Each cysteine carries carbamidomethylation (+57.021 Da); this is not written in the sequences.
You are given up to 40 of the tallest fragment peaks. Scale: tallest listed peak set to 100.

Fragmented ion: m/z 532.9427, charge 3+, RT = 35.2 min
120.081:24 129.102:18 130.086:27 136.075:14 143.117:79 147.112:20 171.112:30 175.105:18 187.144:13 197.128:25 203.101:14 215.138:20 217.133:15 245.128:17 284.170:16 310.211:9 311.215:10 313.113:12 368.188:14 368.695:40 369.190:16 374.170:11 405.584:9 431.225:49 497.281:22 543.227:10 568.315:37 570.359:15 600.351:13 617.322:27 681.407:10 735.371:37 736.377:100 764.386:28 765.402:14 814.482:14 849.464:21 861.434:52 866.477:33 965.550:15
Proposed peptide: AVMNDTVGQLAAAAHK
Reliability: near certain, 99%
Molecular formula: C67H113N21O22S | Cleavages seen: 8 of 15 | Precursor neutral mass: 1595.806 Da | Order not shown by the fragments: A1-V2, M3-T6, G8-Q9
Ion assignments: 129.10 y1-H2O; 130.09 y1-NH3; 143.12 a2; 147.11 y1; 171.11 b2; 284.17 y2; 497.28 y5; 568.32 y6; 681.41 y7; 849.46 y9-NH3; 866.48 y9; 965.55 y10

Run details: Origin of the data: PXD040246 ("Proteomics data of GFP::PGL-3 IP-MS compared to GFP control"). Sample organism: Caenorhabditis elegans. The proteins had been digested by trypsin. Recorded with HCD fragmentation (instrument: Orbitrap Exploris 480).